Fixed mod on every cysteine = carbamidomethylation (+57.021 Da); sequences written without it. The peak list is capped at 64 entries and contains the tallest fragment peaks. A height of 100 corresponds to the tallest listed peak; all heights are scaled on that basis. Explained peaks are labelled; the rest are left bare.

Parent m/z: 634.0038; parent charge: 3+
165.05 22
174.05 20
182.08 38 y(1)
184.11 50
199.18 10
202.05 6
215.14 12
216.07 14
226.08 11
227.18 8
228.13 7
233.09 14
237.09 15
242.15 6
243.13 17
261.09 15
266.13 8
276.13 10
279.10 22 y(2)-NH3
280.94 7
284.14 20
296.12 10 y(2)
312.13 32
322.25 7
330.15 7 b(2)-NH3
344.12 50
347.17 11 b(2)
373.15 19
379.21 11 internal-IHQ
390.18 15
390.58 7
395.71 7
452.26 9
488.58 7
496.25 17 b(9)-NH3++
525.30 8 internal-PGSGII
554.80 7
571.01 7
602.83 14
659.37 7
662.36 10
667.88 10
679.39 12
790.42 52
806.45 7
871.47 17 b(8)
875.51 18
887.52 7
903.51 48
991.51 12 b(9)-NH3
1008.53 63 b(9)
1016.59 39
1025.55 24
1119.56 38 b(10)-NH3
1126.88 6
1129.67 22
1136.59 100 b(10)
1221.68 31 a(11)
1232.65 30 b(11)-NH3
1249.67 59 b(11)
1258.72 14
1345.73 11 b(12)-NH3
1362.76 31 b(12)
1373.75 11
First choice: W[+31.9898]KPGSGIIHQIILENY, strong
Formula: C88H134N22O25
Mass error: +0.3 ppm
Intensity explained: 41%
Protein: Probable aconitate hydratase, mitochondrial (aco-2, P34455)
Residues: 163-178
Taxon: Caenorhabditis elegans

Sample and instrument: Source organism: Caenorhabditis elegans. Recorded for this sample: strain: syp-4::ha(ie29); gfp::cosa-1(meIs8); genotype: HA-tagged SYP-4, GFP-tagged COSA-1; material: meiotic nuclei from germline; time: young adult (48 hours after L1); medium: peptone-enriched nematode growth medium with E. coli OP50; treatment: bait: anti-HA antibody (SYP-4::HA); extract: anti-HA immunoprecipitation, in-gel digestion. Digestion: chymotrypsin.